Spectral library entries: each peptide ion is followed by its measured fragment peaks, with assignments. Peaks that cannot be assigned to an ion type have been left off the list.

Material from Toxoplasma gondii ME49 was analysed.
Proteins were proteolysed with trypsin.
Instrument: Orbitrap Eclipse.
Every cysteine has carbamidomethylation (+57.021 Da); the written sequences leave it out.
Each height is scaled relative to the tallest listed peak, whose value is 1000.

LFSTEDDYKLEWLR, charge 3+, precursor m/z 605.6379
120.081 : 568 (immonium F)
136.075 : 62 (immonium Y)
161.092 : 51 (internal-ST-CO)
171.077 : 59 (internal-ST-H2O)
175.119 : 227 (y1)
189.087 : 58 (internal-ST)
233.165 : 549 (a2)
261.160 : 134 (b2)
288.203 : 45 (y2)
433.154 : 49 (internal-STED)
474.283 : 186 (y3)
504.287 : 107 (y7²⁺)
561.802 : 59 (y8²⁺)
603.325 : 234 (y4)
619.314 : 106 (y9²⁺)
674.831 : 55 (y10-H2O²⁺)
683.836 : 170 (y10²⁺)
716.409 : 478 (y5)
725.351 : 46 (y11-H2O²⁺)
734.358 : 240 (y11²⁺)
768.869 : 97 (y12-H2O²⁺)
777.875 : 1000 (y12²⁺)
842.403 : 105 (y13-H2O²⁺)
844.502 : 254 (y6)
851.409 : 286 (y13²⁺)
1007.564 : 225 (y7)
1122.594 : 132 (y8)
1219.607 : 40 (y9-H2O)
1237.618 : 225 (y9)
1366.656 : 155 (y10)
Confidence: very strong, 99%

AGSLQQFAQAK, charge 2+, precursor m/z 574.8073
86.096 : 505 (immonium L/I)
101.071 : 305 (a2)
129.066 : 276 (b2)
129.102 : 384 (y1-H2O)
147.112 : 331 (y1)
198.087 : 271 (b3-H2O)
201.123 : 201 (y2-NH3)
216.097 : 502 (b3)
218.150 : 512 (y2)
311.172 : 357 (b4-H2O)
328.200 : 222 (y3-H2O)
329.184 : 246 (b4)
346.210 : 316 (y3)
347.171 : 251 (internal-QFA)
417.246 : 493 (y4)
457.236 : 171 (b5)
564.315 : 776 (y5)
675.346 : 569 (y6-NH3)
692.374 : 930 (y6)
803.406 : 1000 (b8)
820.433 : 882 (y7)
Confidence: very strong, 99%

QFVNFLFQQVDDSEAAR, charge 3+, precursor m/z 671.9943
120.080 : 469 (immonium F)
175.119 : 95 (y1)
246.157 : 33 (y2)
248.140 : 38 (a2)
257.125 : 45 (internal-QQ)
259.108 : 37 (b2-NH3)
262.118 : 38 (internal-NF)
276.134 : 252 (b2)
317.194 : 74 (y3)
358.175 : 68 (b3-NH3)
361.187 : 43 (internal-FVN)
375.203 : 107 (b3)
404.193 : 45 (internal-FQQ)
471.232 : 39 (b4-H2O)
472.224 : 58 (b4-NH3)
486.724 : 71 (y9-H2O²⁺)
489.247 : 61 (b4)
503.258 : 31 (internal-FQQV)
533.268 : 311 (y5)
550.750 : 62 (y10-H2O²⁺)
618.301 : 121 (b5-H2O)
619.289 : 261 (b5-NH3)
633.297 : 30 (y11²⁺)
636.314 : 178 (b5)
648.295 : 269 (y6)
731.384 : 98 (b6-H2O)
732.375 : 152 (b6-NH3)
745.309 : 46 (y7-H2O)
749.396 : 202 (b6)
763.321 : 1000 (y7)
862.389 : 550 (y8)
878.452 : 50 (b7-H2O)
879.443 : 74 (b7-NH3)
972.442 : 69 (y9-H2O)
973.423 : 169 (y9-NH3)
990.447 : 312 (y9)
1100.499 : 32 (y10-H2O)
1101.484 : 124 (y10-NH3)
1118.509 : 83 (y10)
Confidence: very strong, 99%

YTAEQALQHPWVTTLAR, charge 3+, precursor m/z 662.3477
110.070 : 63 (immonium H)
136.075 : 418 (immonium Y)
145.096 : 31 (internal-TA-CO)
173.091 : 59 (internal-TA)
175.119 : 54 (y1)
201.086 : 42 (internal-AE)
237.123 : 306 (a2)
240.098 : 33 (internal-EQ-H2O)
247.107 : 191 (b2-H2O)
258.108 : 29 (internal-EQ)
265.118 : 116 (b2)
284.140 : 35 (internal-PW)
311.134 : 38 (internal-AEQ-H2O)
313.187 : 28 (internal-QAL)
318.145 : 102 (b3-H2O)
329.146 : 83 (internal-AEQ)
400.183 : 54 (internal-AEQA)
450.245 : 32 (internal-ALQH)
460.291 : 30 (y4)
472.272 : 93 (y8²⁺)
531.796 : 77 (y9-H2O²⁺)
540.803 : 71 (y9²⁺)
561.336 : 105 (y5)
595.828 : 41 (y10-H2O²⁺)
596.316 : 47 (y10-NH3²⁺)
660.403 : 103 (y6)
696.892 : 217 (y12²⁺)
751.916 : 100 (y13-H2O²⁺)
752.408 : 210 (y13-NH3²⁺)
760.920 : 103 (y13²⁺)
816.434 : 89 (y14-H2O²⁺)
825.440 : 190 (y14²⁺)
846.484 : 109 (y7)
852.444 : 55 (y15-NH3²⁺)
860.961 : 498 (y15²⁺)
897.451 : 58 (b16-NH3²⁺)
902.972 : 33 (y16-NH3²⁺)
911.485 : 190 (y16²⁺)
943.537 : 1000 (y8)
1080.595 : 333 (y9)
1208.655 : 172 (y10)
1321.737 : 78 (y11)
1392.778 : 43 (y12)
Confidence: very strong, 99%

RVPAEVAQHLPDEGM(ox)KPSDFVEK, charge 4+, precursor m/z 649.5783
110.071 : 496 (immonium H)
120.080 : 150 (b2-NH3²⁺)
129.102 : 658 (y1-H2O)
130.086 : 97 (y1-NH3)
147.113 : 175 (y1)
223.154 : 141 (internal-HL-CO)
251.150 : 178 (internal-HL)
258.144 : 137 (y2-H2O)
276.156 : 141 (y2)
326.693 : 117 (b6²⁺)
411.208 : 106 (y7²⁺)
486.253 : 72 (b9-NH3²⁺)
494.771 : 850 (b9²⁺)
522.294 : 113 (y4)
551.313 : 400 (b10²⁺)
553.309 : 410 (b5)
577.282 : 93 (y10²⁺)
633.582 : 218 (parent-CH4SO⁴⁺)
633.827 : 417 (parent-CH4SO⁴⁺ isotope)
641.803 : 133 (y11²⁺)
652.380 : 245 (b6)
657.356 : 132 (b12²⁺)
657.859 : 170 (b12²⁺ isotope)
715.843 : 180 (y13-CH4SO²⁺)
716.344 : 183 (y13-CH4SO²⁺ isotope)
721.876 : 88 (b13²⁺)
723.413 : 251 (b7)
747.845 : 442 (y13²⁺)
750.377 : 133 (b14²⁺)
750.884 : 186 (b14²⁺ isotope)
804.395 : 83 (y14²⁺)
821.404 : 959 (y7)
823.476 : 170 (a8)
823.906 : 116 (b15²⁺)
851.475 : 1000 (b8)
872.917 : 135 (y15²⁺)
988.525 : 125 (b9)
1101.624 : 264 (b10)
1494.693 : 87 (y13)
Confidence: very strong, 99%